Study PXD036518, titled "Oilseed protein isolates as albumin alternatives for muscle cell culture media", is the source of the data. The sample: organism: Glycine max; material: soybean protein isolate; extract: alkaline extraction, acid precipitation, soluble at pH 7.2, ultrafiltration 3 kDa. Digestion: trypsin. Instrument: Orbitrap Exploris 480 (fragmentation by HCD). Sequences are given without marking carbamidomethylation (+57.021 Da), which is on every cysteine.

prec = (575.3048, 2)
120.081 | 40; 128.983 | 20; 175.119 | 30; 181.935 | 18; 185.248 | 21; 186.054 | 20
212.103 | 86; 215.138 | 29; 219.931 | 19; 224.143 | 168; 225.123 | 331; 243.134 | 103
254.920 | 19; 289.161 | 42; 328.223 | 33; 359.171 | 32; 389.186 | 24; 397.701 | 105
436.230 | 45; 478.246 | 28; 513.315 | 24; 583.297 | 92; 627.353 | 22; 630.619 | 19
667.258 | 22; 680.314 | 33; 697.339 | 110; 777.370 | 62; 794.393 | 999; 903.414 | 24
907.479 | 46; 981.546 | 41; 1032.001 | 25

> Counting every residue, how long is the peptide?
It has 10 residues.

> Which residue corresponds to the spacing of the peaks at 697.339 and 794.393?
The observed gap, 97.054, agrees with the residue mass of proline (P), 97.053.

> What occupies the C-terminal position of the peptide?
Arginine, written R.

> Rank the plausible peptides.
(ac)-SLIPNFFGGR, 99%

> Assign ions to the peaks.
y7 794.393 | b2-H2O 225.123 | y6 697.339 | y7++ 397.701 | b2 243.134 | y5 583.297 | int PN 212.103 | y7-NH3 777.370 | y8 907.479 | y4 436.230 | y3 289.161 | F immonium 120.081 | y6-NH3 680.314 | a3 328.223 | int PNF 359.171 | y1 175.119 | a2 215.138 | y7-NH3++ 389.186